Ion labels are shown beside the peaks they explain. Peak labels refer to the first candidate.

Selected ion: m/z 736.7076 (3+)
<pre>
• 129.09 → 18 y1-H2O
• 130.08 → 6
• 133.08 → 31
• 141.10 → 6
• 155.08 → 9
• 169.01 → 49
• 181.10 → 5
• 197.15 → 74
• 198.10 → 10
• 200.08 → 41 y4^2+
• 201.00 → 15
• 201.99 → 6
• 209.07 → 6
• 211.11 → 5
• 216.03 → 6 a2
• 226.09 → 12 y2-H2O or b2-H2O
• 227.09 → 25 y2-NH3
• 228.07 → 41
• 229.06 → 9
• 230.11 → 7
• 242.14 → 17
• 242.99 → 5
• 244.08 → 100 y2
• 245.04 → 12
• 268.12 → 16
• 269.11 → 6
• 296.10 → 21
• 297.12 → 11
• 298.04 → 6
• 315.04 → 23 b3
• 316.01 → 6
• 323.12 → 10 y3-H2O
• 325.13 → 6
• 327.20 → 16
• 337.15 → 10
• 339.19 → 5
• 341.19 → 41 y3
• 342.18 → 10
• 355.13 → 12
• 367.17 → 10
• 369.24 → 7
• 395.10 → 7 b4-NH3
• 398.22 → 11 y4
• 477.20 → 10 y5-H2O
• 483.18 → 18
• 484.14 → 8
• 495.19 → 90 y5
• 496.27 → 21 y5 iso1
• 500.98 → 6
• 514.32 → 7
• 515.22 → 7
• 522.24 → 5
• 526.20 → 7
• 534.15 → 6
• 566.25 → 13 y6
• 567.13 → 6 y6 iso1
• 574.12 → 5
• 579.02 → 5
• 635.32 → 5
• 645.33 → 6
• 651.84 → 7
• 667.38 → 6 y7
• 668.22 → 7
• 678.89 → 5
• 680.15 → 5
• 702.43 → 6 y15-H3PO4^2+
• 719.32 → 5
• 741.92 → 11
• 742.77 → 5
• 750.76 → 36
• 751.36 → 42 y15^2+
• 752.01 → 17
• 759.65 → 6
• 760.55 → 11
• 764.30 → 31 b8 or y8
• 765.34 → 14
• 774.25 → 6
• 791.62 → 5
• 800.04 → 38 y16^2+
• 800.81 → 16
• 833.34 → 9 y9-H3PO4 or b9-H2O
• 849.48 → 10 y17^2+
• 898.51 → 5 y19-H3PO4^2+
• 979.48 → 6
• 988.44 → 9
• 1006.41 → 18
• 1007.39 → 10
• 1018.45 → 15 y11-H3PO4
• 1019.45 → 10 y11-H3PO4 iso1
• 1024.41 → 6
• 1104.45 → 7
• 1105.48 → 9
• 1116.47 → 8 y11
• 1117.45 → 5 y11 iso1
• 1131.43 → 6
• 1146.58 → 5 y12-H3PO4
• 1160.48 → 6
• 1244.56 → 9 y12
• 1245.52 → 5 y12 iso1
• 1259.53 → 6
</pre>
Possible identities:
1. DQAPVVPGSLKGQS[Phospho]PTAPGPPK	fairly confident, 95%
Modified residues: phosphorylation on S14 | Molecular formula: C94H155N26O33P | Share of listed intensity explained: 45% | Cleavages seen: 12 of 21 | Protein match: Microtubule-associated protein 6 (Map6, Q63560)

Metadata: Taxon: Rattus norvegicus. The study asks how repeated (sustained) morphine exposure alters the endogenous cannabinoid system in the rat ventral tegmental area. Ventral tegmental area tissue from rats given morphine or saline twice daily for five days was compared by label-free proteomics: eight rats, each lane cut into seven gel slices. Run on Orbitrap Fusion Lumos. Fragments were measured at unit resolution, so match them within 0.5 m/z.